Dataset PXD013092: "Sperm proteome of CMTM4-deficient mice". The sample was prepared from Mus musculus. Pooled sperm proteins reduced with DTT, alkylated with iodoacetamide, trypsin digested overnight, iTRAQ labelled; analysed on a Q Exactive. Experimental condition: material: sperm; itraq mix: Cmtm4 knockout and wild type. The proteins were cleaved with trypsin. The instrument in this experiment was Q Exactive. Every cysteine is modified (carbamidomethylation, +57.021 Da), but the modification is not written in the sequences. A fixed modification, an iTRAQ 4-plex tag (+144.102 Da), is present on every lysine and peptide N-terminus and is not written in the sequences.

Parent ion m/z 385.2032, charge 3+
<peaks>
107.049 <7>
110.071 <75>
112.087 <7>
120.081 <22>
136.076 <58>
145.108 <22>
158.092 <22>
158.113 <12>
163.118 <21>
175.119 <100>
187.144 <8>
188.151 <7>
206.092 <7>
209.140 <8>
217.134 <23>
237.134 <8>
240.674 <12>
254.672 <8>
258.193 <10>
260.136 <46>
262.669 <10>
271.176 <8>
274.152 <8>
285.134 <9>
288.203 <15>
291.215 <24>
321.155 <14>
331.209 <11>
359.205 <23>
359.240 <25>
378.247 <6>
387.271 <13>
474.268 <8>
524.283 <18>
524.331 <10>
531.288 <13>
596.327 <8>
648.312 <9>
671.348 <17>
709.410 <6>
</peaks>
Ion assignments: 112.087: immonium R-NH3, 136.076: immonium Y, 145.108: cleaved tag, 158.092: y1-NH3, 175.119: y1, 260.136: b1, 271.176: y2-NH3, 288.203: y2, 331.209: a2, 359.205: b2, 359.240: y3, 474.268: y4, 531.288: y5
Possible identities:
1) DVYTGDALR (0.99)
Mods: only the fixed ones
Molecular formula: C47[13C]3H80N13[15N]O17
Monoisotopic mass: 1152.5897 Da
Precursor mass error: -1.7 ppm
Cleavages seen: 7 of 8
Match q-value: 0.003
Protein match: Proteasome subunit beta type-1 (Psmb1, O09061)
Location: 213-221